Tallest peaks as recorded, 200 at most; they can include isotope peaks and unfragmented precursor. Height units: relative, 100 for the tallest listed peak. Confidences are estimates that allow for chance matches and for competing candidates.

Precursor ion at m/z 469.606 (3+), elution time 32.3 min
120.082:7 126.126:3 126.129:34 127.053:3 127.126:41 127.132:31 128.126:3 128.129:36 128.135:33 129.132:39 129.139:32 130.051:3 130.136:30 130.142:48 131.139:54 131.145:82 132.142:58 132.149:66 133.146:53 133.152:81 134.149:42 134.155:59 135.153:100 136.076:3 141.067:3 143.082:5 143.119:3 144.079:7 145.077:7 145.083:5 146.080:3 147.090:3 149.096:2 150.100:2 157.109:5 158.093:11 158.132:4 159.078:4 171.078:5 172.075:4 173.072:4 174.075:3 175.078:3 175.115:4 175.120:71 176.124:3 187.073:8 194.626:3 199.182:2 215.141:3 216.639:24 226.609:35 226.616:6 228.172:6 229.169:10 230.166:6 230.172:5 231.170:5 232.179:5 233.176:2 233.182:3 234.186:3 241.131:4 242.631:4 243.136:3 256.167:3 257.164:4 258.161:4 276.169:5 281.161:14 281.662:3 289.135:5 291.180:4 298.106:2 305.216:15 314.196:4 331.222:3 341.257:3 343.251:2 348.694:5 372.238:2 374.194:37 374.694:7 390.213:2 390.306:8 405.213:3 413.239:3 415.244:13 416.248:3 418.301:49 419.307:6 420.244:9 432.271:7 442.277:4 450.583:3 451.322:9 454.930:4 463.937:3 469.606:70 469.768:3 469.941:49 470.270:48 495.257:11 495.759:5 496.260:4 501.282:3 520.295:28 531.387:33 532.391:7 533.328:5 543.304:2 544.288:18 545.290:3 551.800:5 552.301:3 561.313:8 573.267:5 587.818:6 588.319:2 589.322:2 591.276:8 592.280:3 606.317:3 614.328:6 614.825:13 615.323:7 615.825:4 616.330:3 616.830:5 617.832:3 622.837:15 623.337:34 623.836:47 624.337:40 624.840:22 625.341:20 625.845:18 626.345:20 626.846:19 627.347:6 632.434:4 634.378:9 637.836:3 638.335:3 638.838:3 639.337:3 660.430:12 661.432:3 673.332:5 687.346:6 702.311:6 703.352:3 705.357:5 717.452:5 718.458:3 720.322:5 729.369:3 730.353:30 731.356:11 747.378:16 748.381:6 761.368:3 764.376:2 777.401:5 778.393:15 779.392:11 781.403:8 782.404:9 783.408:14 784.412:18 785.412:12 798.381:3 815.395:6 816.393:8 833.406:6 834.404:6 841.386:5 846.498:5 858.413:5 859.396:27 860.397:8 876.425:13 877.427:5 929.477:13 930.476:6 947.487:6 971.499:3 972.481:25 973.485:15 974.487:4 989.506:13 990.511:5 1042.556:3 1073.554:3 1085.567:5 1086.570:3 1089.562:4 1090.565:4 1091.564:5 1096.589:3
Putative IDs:
- [TMTpro]-LLEDAERTR, probability 65%
- [TMTpro]-LELDAERTR, probability 5%
- something unlisted, probability 30%
Two adjacent residues could be the other way round.
Measured neutral mass: 1405.796 Da
Interpreted peaks for the first candidate: 126.126 reporter ion; 126.129 reporter ion; 127.126 reporter ion; 127.132 reporter ion; 128.126 reporter ion; 128.129 reporter ion; 128.135 reporter ion; 129.132 reporter ion; 129.139 reporter ion; 130.136 reporter ion; 130.142 reporter ion; 131.139 reporter ion; 131.145 reporter ion; 132.142 reporter ion; 132.149 reporter ion; 133.146 reporter ion; 133.152 reporter ion; 134.149 reporter ion; 134.155 reporter ion; 135.153 reporter ion; 157.109 y1-H2O; 158.093 y1-NH3; 159.078 internal DA-CO; 175.120 y1; 176.124 y1 isotope; 187.073 internal DA; 215.141 internal LE-CO; 216.639 y3(2+); 243.136 internal LE; 258.161 y2-H2O; 276.169 y2; 281.161 y4(2+); 281.662 y4(2+) isotope; 305.216 cleaved tag; 374.194 y6(2+); 374.694 y6(2+) isotope; 390.306 a1; 415.244 y3-NH3; 416.248 y3-NH3 isotope; 418.301 b1; 419.307 b1 isotope; 432.271 y3; 469.606 precursor(3+); 469.941 precursor(3+) isotope; 470.270 precursor(3+) 2nd isotope; 495.257 y8(2+); 495.759 y8(2+) isotope; 496.260 y8(2+) 2nd isotope; 531.387 b2; 532.391 b2 isotope; 543.304 y4-H2O; 544.288 y4-NH3; 545.290 y4-NH3 isotope; 561.313 y4; 632.434 a3; 660.430 b3; 661.432 b3 isotope; 729.369 y6-H2O; 730.353 y6-NH3; 731.356 y6-NH3 isotope; 747.378 y6; 748.381 y6 isotope; 846.498 b5; 858.413 y7-H2O; 859.396 y7-NH3; 860.397 y7-NH3 isotope; 876.425 y7; 877.427 y7 isotope; 971.499 y8-H2O; 972.481 y8-NH3; 973.485 y8-NH3 isotope; 974.487 y8-NH3 2nd isotope; 989.506 y8; 990.511 y8 isotope

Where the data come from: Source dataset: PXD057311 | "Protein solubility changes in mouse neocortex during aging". Biological source: Mus musculus. Protein digestion was performed with trypsin. Spectra from Orbitrap Exploris 480, fragmentation method HCD.